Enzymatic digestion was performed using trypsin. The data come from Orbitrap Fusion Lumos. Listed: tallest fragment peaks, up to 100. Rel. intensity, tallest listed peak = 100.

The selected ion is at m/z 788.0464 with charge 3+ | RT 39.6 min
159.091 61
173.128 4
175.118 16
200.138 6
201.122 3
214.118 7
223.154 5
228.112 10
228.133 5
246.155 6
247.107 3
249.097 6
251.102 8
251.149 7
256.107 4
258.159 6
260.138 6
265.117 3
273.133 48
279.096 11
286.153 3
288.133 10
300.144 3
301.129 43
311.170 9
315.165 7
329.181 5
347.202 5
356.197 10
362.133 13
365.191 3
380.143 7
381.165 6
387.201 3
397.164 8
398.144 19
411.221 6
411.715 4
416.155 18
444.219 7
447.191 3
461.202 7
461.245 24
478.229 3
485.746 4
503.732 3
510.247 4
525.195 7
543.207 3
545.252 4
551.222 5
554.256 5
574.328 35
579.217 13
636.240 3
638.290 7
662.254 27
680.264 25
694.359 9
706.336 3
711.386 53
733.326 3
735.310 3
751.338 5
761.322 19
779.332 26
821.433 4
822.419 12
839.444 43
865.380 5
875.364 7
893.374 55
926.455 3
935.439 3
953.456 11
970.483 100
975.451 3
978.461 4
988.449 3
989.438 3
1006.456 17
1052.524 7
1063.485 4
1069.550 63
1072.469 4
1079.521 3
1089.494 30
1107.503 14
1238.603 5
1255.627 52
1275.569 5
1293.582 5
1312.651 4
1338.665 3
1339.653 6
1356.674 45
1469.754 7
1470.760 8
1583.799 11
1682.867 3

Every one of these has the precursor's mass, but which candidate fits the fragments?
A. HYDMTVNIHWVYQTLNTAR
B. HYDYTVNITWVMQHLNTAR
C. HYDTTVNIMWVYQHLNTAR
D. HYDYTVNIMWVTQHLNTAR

Candidate B.

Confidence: high, 99%
Ions assigned: [(175.118, "y1"), (246.155, "y2"), (347.202, "y3"), (461.245, "y4"), (574.328, "y5"), (711.386, "y6"), (356.197, "y6²⁺"), (839.444, "y7"), (970.483, "y8"), (485.746, "y8²⁺"), (1069.550, "y9"), (1255.627, "y10"), (1356.674, "y11"), (1469.754, "y12"), (1583.799, "y13"), (1682.867, "y14"), (301.129, "b2"), (416.155, "b3"), (579.217, "b4"), (680.264, "b5"), (779.332, "b6"), (893.374, "b7"), (447.191, "b7²⁺"), (1006.456, "b8"), (503.732, "b8²⁺"), (1107.503, "b9"), (554.256, "b9²⁺"), (1293.582, "b10"), (444.219, "y4-NH3"), (694.359, "y6-NH3"), (821.433, "y7-H2O"), (822.419, "y7-NH3"), (411.221, "y7-H2O²⁺"), (411.715, "y7-NH3²⁺"), (953.456, "y8-NH3"), (1052.524, "y9-NH3"), (1238.603, "y10-NH3"), (1338.665, "y11-H2O"), (1339.653, "y11-NH3"), (398.144, "b3-H2O"), (662.254, "b5-H2O"), (761.322, "b6-H2O"), (381.165, "b6-H2O²⁺"), (875.364, "b7-H2O"), (988.449, "b8-H2O"), (989.438, "b8-NH3"), (1089.494, "b9-H2O"), (545.252, "b9-H2O²⁺"), (1275.569, "b10-H2O"), (638.290, "b10-H2O²⁺"), (273.133, "a2"), (551.222, "a4"), (751.338, "a6"), (865.380, "a7"), (978.461, "a8"), (173.128, "internal TV-CO"), (200.138, "internal NI-CO"), (201.122, "internal TV"), (214.118, "internal VN"), (223.154, "internal HL-CO"), (228.133, "internal NI"), (247.107, "internal YT-H2O"), (251.102, "internal YD-CO"), (251.149, "internal HL"), (258.159, "internal WV-CO"), (260.138, "internal TW-CO"), (265.117, "internal YT"), (279.096, "internal YD"), (286.153, "internal WV"), (288.133, "internal TW"), (311.170, "internal NIT-H2O"), (315.165, "internal TVN"), (329.181, "internal NIT"), (362.133, "internal DYT-H2O"), (365.191, "internal HLN"), (380.143, "internal DYT"), (387.201, "internal TWV"), (397.164, "internal MQH"), (478.229, "internal YTVN"), (510.247, "internal MQHL"), (543.207, "internal YDYT"), (159.091, "W immonium"), (1470.760, "y12+i")]